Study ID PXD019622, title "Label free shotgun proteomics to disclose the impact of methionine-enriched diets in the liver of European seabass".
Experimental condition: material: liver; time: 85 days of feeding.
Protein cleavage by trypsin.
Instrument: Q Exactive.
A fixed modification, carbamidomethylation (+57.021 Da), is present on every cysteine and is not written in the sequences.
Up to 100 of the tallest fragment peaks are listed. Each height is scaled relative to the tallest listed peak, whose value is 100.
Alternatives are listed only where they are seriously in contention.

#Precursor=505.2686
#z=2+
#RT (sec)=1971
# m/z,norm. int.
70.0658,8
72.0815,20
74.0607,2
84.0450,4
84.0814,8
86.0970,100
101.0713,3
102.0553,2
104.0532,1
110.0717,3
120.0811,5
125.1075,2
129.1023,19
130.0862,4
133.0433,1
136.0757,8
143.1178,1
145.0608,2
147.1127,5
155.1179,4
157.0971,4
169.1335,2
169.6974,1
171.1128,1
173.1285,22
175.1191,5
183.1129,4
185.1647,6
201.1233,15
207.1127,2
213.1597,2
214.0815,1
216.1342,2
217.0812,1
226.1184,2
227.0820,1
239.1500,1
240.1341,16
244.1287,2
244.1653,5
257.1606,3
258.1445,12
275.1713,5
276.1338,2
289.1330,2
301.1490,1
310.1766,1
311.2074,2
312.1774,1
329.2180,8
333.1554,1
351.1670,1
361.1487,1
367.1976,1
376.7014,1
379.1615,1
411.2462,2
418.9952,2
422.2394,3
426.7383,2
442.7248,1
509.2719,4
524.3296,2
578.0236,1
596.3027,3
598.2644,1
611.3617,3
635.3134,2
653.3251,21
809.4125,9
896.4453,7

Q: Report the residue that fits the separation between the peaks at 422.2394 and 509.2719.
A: The spacing of 87.0325 matches serine (S), whose residue mass is 87.0320.

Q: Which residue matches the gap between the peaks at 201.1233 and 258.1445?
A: Gap: 57.0212 | Match: glycine (G) | Residue mass: 57.0215

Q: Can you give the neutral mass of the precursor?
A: The m/z less the proton mass (1.00728), all multiplied by 2, is 1008.523 Da.

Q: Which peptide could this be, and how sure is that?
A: LSGVGSSFQK (99%)

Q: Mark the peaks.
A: 72.0815 Imm-V, 84.0450 Imm-Q-NH3, 84.0814 Imm-K-NH3, 86.0970 Imm-L/I, 101.0713 Imm-Q, 120.0811 Imm-F, 129.1023 y1-H2O, 130.0862 y1-NH3, 145.0608 internal SG, 147.1127 y1, 157.0971 internal GV, 173.1285 a2, 183.1129 b2-H2O, 201.1233 b2, 226.1184 internal SGV-H2O, 240.1341 b3-H2O, 244.1287 internal SGV, 257.1606 y2-H2O, 258.1445 b3, 275.1713 y2, 276.1338 internal FQ, 301.1490 internal SGVG, 376.7014 y7++, 379.1615 internal GSSF, 422.2394 y3, 509.2719 y4, 596.3027 y5, 635.3134 y6-H2O, 653.3251 y6, 809.4125 y8, 896.4453 y9

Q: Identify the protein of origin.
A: Hypoxia up-regulated protein 1 (hyou1, A0A8C4DSY5), residues 511 to 520 (other genes whose proteins hold it: 1).